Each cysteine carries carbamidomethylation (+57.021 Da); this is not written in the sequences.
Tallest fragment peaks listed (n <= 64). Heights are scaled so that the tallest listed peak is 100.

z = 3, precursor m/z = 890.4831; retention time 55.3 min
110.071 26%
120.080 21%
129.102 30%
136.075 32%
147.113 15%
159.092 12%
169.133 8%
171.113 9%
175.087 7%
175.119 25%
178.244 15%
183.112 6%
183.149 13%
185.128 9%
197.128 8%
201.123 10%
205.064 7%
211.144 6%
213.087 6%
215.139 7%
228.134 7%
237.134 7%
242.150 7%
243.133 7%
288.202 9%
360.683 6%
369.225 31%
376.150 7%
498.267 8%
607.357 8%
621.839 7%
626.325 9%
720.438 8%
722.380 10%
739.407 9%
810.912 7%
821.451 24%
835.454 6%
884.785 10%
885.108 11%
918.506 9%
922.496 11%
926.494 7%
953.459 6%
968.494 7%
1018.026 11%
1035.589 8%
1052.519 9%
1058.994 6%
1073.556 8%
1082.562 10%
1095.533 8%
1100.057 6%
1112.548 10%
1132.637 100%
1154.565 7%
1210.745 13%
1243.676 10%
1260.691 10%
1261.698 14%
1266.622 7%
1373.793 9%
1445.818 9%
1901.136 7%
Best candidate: VHITGVDVM(ox)GSIALQPLSDFLITAR [tentative, 50%]; alternatively VHITGVDVM(ox)GSIALQPISDFLITAR [tentative, 50%]
Neutral mass: 2668.427 Da
Fragment assignments (first sequence):
110.07 imm. H
120.08 imm. F
175.12 y1
237.13 b2
607.36 b6
621.84 y11-H2O(2+)
720.44 y6
722.38 b7
821.45 b8
835.45 y7
922.50 y8
968.49 b9
1035.59 y9
1112.55 b11
1132.64 y10
1243.68 y11-NH3
1260.69 y11
1261.70 y11+i
1373.79 y12

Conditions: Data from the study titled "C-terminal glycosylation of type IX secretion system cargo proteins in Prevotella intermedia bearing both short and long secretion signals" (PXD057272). The sample under study is from Prevotella intermedia ATCC 25611 = DSM 20706. Sample details: strain: ATCC 25611; medium: brain-heart infusion and tryptic soy broth with hemin, vitamin K and cysteine; time: 24 h growth. The proteins were cleaved with trypsin. Measurements were performed with Orbitrap Fusion Lumos as the instrument.